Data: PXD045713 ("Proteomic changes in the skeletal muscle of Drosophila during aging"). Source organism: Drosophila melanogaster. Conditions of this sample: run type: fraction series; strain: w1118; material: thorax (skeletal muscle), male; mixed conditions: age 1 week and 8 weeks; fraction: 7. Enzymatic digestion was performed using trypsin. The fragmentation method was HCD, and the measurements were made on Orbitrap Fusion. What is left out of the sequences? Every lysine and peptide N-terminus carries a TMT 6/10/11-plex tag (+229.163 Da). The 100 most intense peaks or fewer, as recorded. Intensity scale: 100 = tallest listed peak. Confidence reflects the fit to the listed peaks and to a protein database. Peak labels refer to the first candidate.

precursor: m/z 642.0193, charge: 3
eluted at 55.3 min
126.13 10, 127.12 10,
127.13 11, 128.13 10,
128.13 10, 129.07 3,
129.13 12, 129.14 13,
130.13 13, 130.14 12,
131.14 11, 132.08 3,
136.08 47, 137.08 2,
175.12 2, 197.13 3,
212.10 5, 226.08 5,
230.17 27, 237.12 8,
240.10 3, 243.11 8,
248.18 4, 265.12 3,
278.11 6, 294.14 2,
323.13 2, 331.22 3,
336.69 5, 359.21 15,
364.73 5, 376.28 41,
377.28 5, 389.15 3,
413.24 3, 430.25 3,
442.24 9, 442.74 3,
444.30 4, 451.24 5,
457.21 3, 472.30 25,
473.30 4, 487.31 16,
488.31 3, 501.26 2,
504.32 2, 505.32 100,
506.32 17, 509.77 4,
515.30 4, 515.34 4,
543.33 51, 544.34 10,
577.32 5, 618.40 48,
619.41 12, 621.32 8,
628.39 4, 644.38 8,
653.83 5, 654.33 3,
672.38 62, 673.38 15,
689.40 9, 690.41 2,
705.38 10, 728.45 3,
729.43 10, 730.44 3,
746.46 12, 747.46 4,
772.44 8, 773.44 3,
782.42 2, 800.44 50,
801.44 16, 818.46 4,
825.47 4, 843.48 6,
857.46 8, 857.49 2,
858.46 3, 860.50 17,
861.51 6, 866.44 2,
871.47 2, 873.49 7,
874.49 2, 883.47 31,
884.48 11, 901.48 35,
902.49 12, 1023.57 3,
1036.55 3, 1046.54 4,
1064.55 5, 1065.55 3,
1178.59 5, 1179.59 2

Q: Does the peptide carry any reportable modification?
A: No, there is none to report.

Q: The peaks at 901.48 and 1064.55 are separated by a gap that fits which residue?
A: The difference is 163.07, which corresponds to tyrosine (Y), residue mass 163.06.

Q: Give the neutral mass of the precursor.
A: 1923.036 Da, where the mass equals 3 times (m/z − 1.00728).

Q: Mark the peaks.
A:
- y(2), 505.32
- b(4), 672.38
- b(3), 543.33
- b(5), 800.44
- y(3), 618.40
- Y immonium, 136.08
- y(1), 376.28
- b(6), 901.48
- b(6)-H2O, 883.47
- tag ion, 230.17
- b(2), 472.30
- y(5), 860.50
- y(2) isotope, 506.32
- y(2)-H2O, 487.31
- b(5) isotope, 801.44
- b(4) isotope, 673.38
- b(1), 359.21
- reporter, 129.14
- reporter, 130.13
- y(4), 746.46
- reporter, 130.14
- b(6) isotope, 902.49
- y(3) isotope, 619.41
- reporter, 129.13
- reporter, 131.14
- reporter, 127.13
- b(6)-H2O isotope, 884.48
- reporter, 128.13
- reporter, 126.13
- reporter, 128.13
- reporter, 127.12
- b(3) isotope, 544.34
- y(4)-NH3, 729.43
- a(5), 772.44
- int NQ, 243.11
- a(4), 644.38
- int TY-CO, 237.12
- a(6), 873.49
- int YN, 278.11
- y(5) isotope, 861.51
- y(5)-NH3, 843.48
- b(7), 1064.55
- y(1) isotope, 377.28
- b(8), 1178.59
- y(4)-H2O(2+), 364.73
- b(2) isotope, 473.30
- y(4) isotope, 747.46
- a(3), 515.34
- b(7)-H2O, 1046.54
- a(2), 444.30
- a(1), 331.22
- y(4)-NH3 isotope, 730.44
- a(7), 1036.55
- a(5) isotope, 773.44
- y(6), 1023.57
- b(7) isotope, 1065.55
- y(2)-H2O isotope, 488.31
- int TY, 265.12
- y(4)-H2O, 728.45
- Y immonium isotope, 137.08
- a(6) isotope, 874.49
- b(8) isotope, 1179.59
- b(5)-H2O, 782.42

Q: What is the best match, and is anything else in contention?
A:
* ELAEQTYNQIEK: 0.99

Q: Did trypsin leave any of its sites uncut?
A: No.

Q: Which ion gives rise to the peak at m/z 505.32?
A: The ion at m/z 505.32 is y(2), corresponding to the last 2 residues (EK), charge 1+.

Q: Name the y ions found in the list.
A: y1, y2, y3, y4, y5 and y6.

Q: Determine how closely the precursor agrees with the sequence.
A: By calculation the m/z is 642.0191, which means an error of +0.3 ppm.